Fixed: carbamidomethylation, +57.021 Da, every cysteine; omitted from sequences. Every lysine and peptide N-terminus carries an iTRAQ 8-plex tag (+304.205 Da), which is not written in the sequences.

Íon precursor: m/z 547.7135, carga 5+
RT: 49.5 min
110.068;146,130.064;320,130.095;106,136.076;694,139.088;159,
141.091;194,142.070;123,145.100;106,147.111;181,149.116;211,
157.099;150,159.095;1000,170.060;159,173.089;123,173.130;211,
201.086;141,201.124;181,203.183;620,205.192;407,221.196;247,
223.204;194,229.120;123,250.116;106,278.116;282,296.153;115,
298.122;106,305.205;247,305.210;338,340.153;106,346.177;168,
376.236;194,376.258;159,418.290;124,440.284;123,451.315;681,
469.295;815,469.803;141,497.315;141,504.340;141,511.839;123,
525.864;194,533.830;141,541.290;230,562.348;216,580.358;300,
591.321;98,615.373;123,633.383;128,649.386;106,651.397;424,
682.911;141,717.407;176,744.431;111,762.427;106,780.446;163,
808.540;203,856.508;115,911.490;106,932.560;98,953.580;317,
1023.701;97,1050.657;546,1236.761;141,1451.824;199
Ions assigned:
  451.315 y(1) +K
  580.358 y(2) +E
  651.397 y(3) +A
  780.446 y(4) +E
  808.540 b(2) +AK
  469.295 b(3)^2+ +E
  1050.657 b(4) +L
  1236.761 b(5) +W
  682.911 b(6)^2+ +Q
  1451.824 b(7) +S
  562.348 y(2)-H2O
  633.383 y(3)-H2O
  762.427 y(4)-H2O
  717.407 b(7)-H2O^2+
  136.076 immonium Y
  305.210 cleaved tag
Leading candidate: AKELWQSIYNLEAEK (confidence 99%)
Elemental formula: C104[13C]21H200N29[15N]3O35 | Share of listed intensity explained: 37% | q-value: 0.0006 | Order taken from the database: A1-K2, I8-L11

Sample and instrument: organism=Felis catus. Sample details: time: 7 days post-infection. Proteins were proteolysed with trypsin. The mass spectrometer was TripleTOF 5600.